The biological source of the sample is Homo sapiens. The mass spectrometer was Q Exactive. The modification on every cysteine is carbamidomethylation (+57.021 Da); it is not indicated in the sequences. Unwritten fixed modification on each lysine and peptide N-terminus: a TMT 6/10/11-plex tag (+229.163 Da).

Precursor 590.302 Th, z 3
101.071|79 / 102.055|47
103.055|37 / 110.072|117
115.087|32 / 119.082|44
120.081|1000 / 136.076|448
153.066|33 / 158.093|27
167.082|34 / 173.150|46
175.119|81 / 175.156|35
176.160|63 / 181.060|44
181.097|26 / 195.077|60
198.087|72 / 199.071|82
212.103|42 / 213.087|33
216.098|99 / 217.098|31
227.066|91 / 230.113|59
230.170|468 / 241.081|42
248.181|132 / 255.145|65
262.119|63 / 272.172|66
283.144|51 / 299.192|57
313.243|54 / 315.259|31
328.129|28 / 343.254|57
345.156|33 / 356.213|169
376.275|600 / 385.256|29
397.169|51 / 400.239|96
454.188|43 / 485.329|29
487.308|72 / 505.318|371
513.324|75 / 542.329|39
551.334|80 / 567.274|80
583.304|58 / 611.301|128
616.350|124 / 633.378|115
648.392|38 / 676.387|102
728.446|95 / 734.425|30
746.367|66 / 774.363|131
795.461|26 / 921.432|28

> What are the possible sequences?
S(+79.97)TLYFNTQEK
Confidence in the match: 90%
Other contenders: ST(+79.97)LYFNTQEK (confidence 10%)
Too few site-determining ions to place the modification firmly.

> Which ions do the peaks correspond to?
imm. Q (101.071), imm. E (102.055), imm. F (120.081), imm. Y (136.076), internal NT-H2O (198.087), internal TQ-H2O (212.103), internal NT (216.098), internal NT M+1 (217.098), internal TQ (230.113), intact tag (230.170), internal FN (262.119), y1 (376.275), b1 (397.169), b2-H3PO4 (400.239), y2-H2O (487.308), y2 (505.318), b3-H3PO4 (513.324), a3 (583.304), b3 (611.301), y3-NH3 (616.350), y3 (633.378), b4-H3PO4 (676.387), y4 (734.425), a4 (746.367), b4 (774.363), b5 (921.432)

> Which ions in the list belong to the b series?
b1, b3, b4 and b5.

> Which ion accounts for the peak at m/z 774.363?
m/z 774.363, ion b4, the first 4 residues (STLY), charge 1+.